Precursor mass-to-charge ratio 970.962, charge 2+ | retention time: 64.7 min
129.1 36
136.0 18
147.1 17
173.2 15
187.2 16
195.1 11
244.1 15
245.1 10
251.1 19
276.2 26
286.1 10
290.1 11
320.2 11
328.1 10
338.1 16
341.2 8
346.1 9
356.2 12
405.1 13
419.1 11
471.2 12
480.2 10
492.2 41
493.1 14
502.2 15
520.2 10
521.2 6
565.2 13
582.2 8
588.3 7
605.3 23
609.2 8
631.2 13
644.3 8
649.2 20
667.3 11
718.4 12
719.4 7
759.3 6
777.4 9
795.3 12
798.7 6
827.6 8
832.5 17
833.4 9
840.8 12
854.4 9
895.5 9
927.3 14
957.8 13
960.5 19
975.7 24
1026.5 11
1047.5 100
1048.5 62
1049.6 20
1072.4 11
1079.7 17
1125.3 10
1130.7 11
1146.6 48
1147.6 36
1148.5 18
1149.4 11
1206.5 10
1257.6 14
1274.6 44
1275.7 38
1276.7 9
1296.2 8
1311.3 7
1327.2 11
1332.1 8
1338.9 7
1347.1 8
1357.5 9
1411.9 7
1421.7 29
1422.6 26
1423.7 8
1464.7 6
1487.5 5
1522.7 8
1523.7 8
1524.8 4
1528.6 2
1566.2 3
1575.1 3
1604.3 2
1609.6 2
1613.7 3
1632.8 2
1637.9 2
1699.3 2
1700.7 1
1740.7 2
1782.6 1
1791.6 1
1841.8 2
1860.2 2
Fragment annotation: 147.1 a2, 276.2 y2, 290.1 b3, 405.1 y3, 419.1 b4, 492.2 y4, 493.1 y4+i, 502.2 b5-H2O, 520.2 b5, 588.3 y5-NH3, 605.3 y5, 649.2 b6-H2O, 667.3 b6, 718.4 y6, 719.4 y6+i, 777.4 b7-H2O, 795.3 b7, 832.5 y7, 833.4 y7+i, 960.5 y8, 1047.5 y9, 1048.5 y9+i, 1146.6 y10, 1147.6 y10+i, 1206.5 b11-NH3, 1257.6 y11-NH3, 1274.6 y11, 1275.7 y11+i, 1421.7 y12, 1422.6 y12+i, 1522.7 y13, 1523.7 y13+i, 1637.9 a15
Top hit: SSDETFQVSQNLLSETR - firm
Modified residues: none; Theoretical neutral mass: 1939.9123 Da; Matched intensity: 54%; Cleavages seen: 13 of 16; Neutral mass: 1939.909 Da; Order not shown by the fragments: S1-D3, T16-R17

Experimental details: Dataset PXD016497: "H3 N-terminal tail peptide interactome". Organism of origin: Xenopus laevis. Recorded for this sample: material: egg extract; extract: biotinylated H3.3 N-terminal tail peptide pull-down, streptavidin beads. The digesting enzyme was trypsin. MS2 spectra: HCD, acquired on Orbitrap Fusion. MS2 resolution: low (0.5 m/z tolerance).